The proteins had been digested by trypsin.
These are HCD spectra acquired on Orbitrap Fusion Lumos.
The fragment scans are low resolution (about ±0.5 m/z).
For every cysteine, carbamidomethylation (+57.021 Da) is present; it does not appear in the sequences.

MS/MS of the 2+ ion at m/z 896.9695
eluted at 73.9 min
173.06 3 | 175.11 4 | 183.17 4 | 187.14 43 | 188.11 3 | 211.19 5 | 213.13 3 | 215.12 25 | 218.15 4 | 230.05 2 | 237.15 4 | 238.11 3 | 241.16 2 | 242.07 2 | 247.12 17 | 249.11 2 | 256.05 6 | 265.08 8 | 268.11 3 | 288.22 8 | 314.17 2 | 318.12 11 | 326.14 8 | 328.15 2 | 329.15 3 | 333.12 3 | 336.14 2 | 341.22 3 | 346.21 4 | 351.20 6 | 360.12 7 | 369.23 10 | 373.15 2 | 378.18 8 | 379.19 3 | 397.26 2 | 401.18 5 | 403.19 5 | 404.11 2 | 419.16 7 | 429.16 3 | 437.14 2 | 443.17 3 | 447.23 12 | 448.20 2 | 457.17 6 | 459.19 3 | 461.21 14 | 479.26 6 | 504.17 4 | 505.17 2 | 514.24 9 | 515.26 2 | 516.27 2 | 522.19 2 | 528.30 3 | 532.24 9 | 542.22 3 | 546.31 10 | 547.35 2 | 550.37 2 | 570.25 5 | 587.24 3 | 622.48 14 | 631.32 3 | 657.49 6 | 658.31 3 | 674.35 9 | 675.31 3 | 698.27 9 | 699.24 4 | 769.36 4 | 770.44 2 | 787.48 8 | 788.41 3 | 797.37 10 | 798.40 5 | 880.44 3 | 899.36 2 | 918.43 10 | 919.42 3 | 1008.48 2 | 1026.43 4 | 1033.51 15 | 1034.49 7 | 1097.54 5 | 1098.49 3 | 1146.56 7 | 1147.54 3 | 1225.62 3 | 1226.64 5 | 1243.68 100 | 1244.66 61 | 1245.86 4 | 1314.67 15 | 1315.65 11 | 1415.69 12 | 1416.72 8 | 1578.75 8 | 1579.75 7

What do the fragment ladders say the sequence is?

The neutral mass of the precursor (m/z 896.9695, 2+) is 1791.924 Da.

The y series is read from the C-terminus and starts from water plus a proton (19.018):
y2 218.15: +199.13 = possibly A + K/Q (order not shown)
y3 346.21: +128.06 = K/Q
y4 447.23: +101.02 = T
y5 546.31: +99.08 = V
y6 674.35: +128.04 = K/Q
y7 787.48: +113.13 = L/I
y8 918.43: +130.95 = M
y9 1033.51: +115.08 = D
y10 1146.56: +113.05 = L/I
y11 1243.68: +97.12 = P
y12 1314.67: +70.99 = A
y13 1415.69: +101.02 = T
y14 1578.75: +163.06 = Y
Intact peptide (MH+) less the final y ion: 214.18 = possibly D + V, or L/I + T (order not shown)

Beginning at a proton (1.007), read the b ions from the N-terminus:
b2 215.12: +214.11 = possibly D + V, or L/I + T (order not shown)
b3 378.18: +163.06 = Y
b4 479.26: +101.08 = T
b5 550.37: +71.11 = A

Sequence with mass gaps: (214.11 Da)YTAPLDML(K/Q)VT(K/Q)(199.13 Da). I and L are not distinguished.

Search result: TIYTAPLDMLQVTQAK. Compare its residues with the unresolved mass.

Gap 214.11 -> TI (214.132)
Gap 199.13 -> AK (199.132)
Calculated mass 1791.944 Da; observed 1791.924 Da.

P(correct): 90%
Peak assignments:
y11: 1243.68
y11 iso1: 1244.66
a2: 187.14
b2: 215.12
y9: 1033.51
y12: 1314.67
y11(2+): 622.48
b4-H2O: 461.21
y4: 447.23
y13: 1415.69
y12 iso1: 1315.65
y8: 918.43
y5: 546.31
y6: 674.35
b5-H2O: 532.24
b3: 378.18
y13 iso1: 1416.72
y14: 1578.75
y7: 787.48
y9 iso1: 1034.49
y10: 1146.56
y14 iso1: 1579.75
b3-H2O: 360.12
b4: 479.26
y11-NH3: 1226.64
y7-H2O: 769.36
y3: 346.21
y2: 218.15
y6 iso1: 675.31
y7 iso1: 788.41
y8 iso1: 919.42
y11-H2O: 1225.62
y5-H2O: 528.30
y3-NH3: 329.15
y10 iso1: 1147.54
y4 iso1: 448.20
b5: 550.37
y5 iso1: 547.35
a5: 522.19
y3-H2O: 328.15